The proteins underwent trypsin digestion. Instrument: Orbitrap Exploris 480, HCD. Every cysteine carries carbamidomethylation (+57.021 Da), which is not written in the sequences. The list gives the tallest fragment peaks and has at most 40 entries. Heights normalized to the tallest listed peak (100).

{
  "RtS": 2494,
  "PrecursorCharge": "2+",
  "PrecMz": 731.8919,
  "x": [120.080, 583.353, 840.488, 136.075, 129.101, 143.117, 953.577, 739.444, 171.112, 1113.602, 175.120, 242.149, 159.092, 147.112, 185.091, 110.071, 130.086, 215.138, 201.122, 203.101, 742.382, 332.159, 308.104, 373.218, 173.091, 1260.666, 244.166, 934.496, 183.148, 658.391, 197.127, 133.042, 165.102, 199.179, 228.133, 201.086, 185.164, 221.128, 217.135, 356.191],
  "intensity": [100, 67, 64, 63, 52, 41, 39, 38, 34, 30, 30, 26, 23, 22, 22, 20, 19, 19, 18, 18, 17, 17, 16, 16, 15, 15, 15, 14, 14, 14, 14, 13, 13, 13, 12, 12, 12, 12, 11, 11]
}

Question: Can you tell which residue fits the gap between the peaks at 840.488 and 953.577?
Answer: Delta = 113.089; match: leucine or isoleucine (L/I) (residue mass 113.084).

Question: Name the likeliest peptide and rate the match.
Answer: TTFCLTGVPLPTR
Confidence in the match: confident

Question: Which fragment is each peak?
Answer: Imm-F (120.080); Imm-C(cam) (133.042); y1 (175.120); b2-H2O (185.091); internal VP (197.127); b2 (203.101); internal LT (215.138); internal FC (308.104); b3-H2O (332.159); y3-NH3 (356.191); y3 (373.218); y5 (583.353); y7 (739.444); y8 (840.488); y9 (953.577); y10 (1113.602); y11 (1260.666)

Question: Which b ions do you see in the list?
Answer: b2.

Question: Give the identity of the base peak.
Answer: mz=120.080; ion=Imm-F; description=the immonium ion of phenylalanine

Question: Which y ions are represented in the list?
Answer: y1, y3, y5, y7, y8, y9, y10 and y11.